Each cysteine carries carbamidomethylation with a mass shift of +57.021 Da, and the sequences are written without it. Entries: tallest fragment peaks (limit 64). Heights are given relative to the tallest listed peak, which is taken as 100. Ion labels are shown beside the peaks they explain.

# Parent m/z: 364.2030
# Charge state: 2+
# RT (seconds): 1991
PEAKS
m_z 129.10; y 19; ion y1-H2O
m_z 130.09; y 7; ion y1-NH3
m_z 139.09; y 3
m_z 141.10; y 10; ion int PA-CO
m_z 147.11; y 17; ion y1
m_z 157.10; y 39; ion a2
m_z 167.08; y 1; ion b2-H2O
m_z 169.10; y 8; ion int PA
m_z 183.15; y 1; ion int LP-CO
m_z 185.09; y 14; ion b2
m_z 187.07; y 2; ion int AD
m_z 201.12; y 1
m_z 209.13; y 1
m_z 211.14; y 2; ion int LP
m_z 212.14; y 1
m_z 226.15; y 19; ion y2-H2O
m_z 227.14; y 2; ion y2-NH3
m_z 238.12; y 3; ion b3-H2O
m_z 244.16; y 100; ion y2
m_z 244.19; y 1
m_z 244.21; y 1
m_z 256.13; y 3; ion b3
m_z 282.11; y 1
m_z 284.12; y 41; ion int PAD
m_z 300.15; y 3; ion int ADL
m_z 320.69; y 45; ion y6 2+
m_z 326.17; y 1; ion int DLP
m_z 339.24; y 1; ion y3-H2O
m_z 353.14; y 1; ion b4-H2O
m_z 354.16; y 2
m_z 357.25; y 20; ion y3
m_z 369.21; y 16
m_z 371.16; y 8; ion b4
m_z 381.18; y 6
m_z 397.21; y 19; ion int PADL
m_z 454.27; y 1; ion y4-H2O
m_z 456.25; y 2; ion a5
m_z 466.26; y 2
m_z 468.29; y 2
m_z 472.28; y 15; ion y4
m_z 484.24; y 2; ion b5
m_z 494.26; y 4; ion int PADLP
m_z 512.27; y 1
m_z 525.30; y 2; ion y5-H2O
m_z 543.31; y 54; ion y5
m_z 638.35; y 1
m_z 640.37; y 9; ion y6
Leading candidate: SPADLPK
Confidence: 99%
Competing matches: none
Modifications: none
Formula: C32H54N8O11
Precursor mass error: +0.3 ppm
From protein: Cathepsin Z (Ctsz, Q9WUU7)
Protein's organism: Mus musculus
Neutral mass: 726.391 Da
Cleavage: one end was not made by the enzyme
Stretches of unproven order: none

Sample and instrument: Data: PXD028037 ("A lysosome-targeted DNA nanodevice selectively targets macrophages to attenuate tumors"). This one is from Mus musculus. Proteins were digested with trypsin. Fragment spectra were generated by HCD and measured on Orbitrap Fusion Lumos.